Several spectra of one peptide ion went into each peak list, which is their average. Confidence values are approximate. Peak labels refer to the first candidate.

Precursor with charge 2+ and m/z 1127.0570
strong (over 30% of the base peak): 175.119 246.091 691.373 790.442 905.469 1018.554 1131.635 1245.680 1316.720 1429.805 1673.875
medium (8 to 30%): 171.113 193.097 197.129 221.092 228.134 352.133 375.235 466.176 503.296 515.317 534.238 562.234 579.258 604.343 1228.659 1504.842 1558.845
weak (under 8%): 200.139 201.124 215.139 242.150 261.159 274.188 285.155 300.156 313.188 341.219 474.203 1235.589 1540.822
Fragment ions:
175.119,y1
193.097,a2
200.139,NL-CO internal
201.124,TV internal
221.092,b2
228.134,NL internal
274.188,y2
341.219,NLL internal
352.133,b3
375.235,y3
503.296,y4
562.234,b5-H2O
604.343,y5
691.373,y6
790.442,y7
905.469,y8
1018.554,y9
1131.635,y10
1228.659,y11-NH3
1245.680,y11
1316.720,y12
1429.805,y13
1540.822,y14-H2O
1558.845,y14
1673.875,y15
Peptide: GYMN[+0.9840]IDELANLLDVSTQTVR (secure)
Elemental formula: C96H157N25O35S | Matched intensity: 82% | Backbone bonds with an ion: 17 of 19 | Source protein: HTH-type transcriptional repressor CsqR (csqR, P32144) | Taxon: Escherichia coli

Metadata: This sample is of Escherichia coli origin. Fragmentation = HCD.